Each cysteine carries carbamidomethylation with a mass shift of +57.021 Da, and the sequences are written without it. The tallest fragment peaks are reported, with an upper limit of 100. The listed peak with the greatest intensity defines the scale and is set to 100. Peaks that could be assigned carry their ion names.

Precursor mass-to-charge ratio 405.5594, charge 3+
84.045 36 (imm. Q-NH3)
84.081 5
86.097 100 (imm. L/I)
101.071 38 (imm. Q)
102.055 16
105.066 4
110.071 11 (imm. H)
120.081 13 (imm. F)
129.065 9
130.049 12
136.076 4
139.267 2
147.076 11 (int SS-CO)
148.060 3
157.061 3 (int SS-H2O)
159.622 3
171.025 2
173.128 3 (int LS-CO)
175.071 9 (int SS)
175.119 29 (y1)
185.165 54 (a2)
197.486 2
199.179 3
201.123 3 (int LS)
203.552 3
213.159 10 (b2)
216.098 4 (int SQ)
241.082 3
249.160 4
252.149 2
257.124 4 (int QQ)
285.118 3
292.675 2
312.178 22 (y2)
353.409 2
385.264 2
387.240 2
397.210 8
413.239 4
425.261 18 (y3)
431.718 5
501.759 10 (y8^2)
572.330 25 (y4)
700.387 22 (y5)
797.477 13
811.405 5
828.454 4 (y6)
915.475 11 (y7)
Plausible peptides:
1. VLSSQQFLHR [99%]
Molecular formula: C54H87N17O15
Cleavages seen: 8 of 9
Species: Homo sapiens
Observed mass: 1213.656 Da

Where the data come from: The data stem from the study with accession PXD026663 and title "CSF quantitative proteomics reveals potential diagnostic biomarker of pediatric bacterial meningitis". The sample was prepared from Homo sapiens. Sample details: material: cerebrospinal fluid. The peptides result from digestion with trypsin. The peptides were measured on Q Exactive. Where isotope peaks gave a fragment's charge, it was converted to its singly charged m/z.